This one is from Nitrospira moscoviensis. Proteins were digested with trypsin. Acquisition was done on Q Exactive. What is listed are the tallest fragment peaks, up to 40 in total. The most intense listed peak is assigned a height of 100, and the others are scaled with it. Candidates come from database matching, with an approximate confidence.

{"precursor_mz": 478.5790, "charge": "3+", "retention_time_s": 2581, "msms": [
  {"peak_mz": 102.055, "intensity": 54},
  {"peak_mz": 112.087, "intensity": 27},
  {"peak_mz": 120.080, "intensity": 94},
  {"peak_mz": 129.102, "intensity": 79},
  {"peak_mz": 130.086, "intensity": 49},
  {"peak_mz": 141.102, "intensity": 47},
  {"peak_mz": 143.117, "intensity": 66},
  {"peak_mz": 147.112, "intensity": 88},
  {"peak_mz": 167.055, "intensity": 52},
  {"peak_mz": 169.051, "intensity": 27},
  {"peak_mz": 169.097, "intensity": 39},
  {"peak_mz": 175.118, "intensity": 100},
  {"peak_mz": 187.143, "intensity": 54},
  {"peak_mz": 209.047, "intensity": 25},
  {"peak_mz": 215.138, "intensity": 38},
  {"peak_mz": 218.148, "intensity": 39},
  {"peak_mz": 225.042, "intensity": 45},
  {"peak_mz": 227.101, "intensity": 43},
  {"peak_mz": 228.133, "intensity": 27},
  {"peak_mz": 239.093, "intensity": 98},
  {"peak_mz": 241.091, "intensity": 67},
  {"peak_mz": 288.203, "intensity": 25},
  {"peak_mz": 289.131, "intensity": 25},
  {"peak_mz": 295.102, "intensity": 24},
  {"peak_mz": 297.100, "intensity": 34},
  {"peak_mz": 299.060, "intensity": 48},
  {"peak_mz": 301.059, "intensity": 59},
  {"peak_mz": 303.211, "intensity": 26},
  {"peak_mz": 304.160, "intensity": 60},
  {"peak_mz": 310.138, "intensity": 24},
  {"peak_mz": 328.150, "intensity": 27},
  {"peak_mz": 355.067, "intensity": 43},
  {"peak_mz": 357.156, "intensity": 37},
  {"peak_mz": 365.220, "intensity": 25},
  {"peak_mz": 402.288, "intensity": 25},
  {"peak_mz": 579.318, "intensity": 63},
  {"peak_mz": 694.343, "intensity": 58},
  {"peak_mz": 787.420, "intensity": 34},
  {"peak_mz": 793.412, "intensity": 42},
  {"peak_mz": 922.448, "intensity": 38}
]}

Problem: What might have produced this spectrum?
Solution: APETIEVDFERK (confidence 0.99)

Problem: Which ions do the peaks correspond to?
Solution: 147.112 y(1), 303.211 y(2), 579.318 y(4), 694.343 y(5), 793.412 y(6), 922.448 y(7), 169.097 b(2), 129.102 y(1)-H2O, 130.086 y(1)-NH3, 141.102 a(2), 310.138 PET-H2O internal, 328.150 PET internal, 102.055 imm. E, 112.087 imm. R-NH3, 120.080 imm. F

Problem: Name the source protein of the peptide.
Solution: Plastocyanin-like domain-containing protein (NITMOv2_3660, A0A0K2GHG0), residues 1246 to 1257.